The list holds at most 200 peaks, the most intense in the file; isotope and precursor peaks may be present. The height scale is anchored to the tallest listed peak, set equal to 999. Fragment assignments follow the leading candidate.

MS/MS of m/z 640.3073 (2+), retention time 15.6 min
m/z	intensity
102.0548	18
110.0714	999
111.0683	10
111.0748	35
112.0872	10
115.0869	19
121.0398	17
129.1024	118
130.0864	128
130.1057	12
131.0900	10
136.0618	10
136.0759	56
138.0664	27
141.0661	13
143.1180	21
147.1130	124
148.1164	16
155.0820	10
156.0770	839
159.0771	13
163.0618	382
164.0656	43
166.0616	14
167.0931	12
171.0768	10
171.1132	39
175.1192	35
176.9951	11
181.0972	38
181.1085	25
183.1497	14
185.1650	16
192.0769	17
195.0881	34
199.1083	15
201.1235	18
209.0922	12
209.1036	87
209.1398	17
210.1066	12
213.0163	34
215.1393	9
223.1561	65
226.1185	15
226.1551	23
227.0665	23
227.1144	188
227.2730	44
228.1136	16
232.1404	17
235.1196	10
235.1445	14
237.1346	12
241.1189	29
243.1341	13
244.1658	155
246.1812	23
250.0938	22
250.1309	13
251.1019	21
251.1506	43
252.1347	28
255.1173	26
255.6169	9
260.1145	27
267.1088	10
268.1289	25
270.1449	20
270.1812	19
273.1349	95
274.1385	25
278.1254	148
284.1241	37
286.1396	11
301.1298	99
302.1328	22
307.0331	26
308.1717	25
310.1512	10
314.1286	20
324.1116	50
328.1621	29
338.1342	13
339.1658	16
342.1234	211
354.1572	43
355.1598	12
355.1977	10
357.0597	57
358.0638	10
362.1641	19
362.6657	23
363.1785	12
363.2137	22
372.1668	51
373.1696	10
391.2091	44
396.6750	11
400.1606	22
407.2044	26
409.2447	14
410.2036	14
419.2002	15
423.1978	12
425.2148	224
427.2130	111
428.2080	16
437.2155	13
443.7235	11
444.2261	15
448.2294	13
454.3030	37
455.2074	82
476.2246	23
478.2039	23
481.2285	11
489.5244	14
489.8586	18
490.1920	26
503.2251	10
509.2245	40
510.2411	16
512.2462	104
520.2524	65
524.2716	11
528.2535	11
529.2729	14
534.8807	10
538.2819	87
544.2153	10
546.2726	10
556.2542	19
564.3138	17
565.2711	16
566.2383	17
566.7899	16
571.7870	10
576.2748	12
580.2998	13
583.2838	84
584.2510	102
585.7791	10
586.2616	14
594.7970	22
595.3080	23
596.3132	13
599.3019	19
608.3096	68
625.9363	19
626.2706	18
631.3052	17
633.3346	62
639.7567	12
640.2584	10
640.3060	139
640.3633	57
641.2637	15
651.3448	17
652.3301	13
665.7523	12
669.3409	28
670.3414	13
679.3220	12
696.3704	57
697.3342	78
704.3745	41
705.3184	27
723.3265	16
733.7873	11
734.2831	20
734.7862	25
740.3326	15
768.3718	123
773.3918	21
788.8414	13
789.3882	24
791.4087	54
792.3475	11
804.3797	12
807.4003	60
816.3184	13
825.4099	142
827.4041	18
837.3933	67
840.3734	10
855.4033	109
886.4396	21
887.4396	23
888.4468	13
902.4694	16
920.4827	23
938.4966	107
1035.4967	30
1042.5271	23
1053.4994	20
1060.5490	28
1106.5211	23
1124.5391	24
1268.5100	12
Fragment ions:
mz,ion
156.08,y1 +H
227.11,y2 +A
328.16,y3 +T
425.21,y4 +P
512.25,y5 +S
583.28,y6 +A
696.37,y7 +L
825.41,y8 +E
938.50,y9 +I
538.28,y10(2+) +H
566.79,y11(2+) +G
342.12,b3 +M(+15.99)GH
455.21,b4 +I
584.25,b5 +E
697.33,b6 +L
768.37,b7 +A
855.40,b8 +S
428.21,b8(2+)
1053.50,b10 +PT
1124.54,b11 +A
138.07,y1-H2O
209.10,y2-H2O
310.15,y3-H2O
407.20,y4-H2O
565.27,y6-H2O
807.40,y8-H2O
920.48,y9-H2O
529.27,y10-H2O(2+)
141.07,b2-CH4SO
278.13,b3-CH4SO
324.11,b3-H2O
391.21,b4-CH4SO
520.25,b5-CH4SO
566.24,b5-H2O
633.33,b6-CH4SO
679.32,b6-H2O
704.37,b7-CH4SO
791.41,b8-CH4SO
837.39,b8-H2O
419.20,b8-H2O(2+)
1035.50,b10-H2O
1060.55,b11-CH4SO
1106.52,b11-H2O
314.13,a3
427.21,a4
556.25,a5
669.34,a6
827.40,a8
608.31,precursor-CH4SO(2+)
631.31,precursor-H2O(2+)
640.31,precursor(2+)
159.08,int(AS)
167.09,int(GH-CO)
171.11,int(PT-CO)
181.10,int(PT-H2O)
195.09,int(GH)
199.11,int(PT)
215.14,int(IE-CO)
223.16,int(HI-CO)
243.13,int(IE)
251.15,int(HI)
252.13,int(PTA-H2O)
268.13,int(SPT-H2O)
270.14,int(PTA)
286.14,int(SPT)
308.17,int(GHI)
437.22,int(GHIE)
102.05,Imm-E
110.07,Imm-H
111.07,Imm-H+i
210.11,y2-H2O+i
670.34,a6+i
Interpretation: M(+15.99)GHIELASPTAH
Chance of being right: 99%
Formula: C54H86N16O18S
Calculated mass: 1278.6027 Da
Precursor error: -2.0 ppm
Share of listed intensity explained: 62%
Bond coverage: 11 of 11
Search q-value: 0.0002
Specificity: one end was not made by the enzyme
Stretches of unproven order: none

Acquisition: Proteins were digested with trypsin. Fragmentation was done with HCD.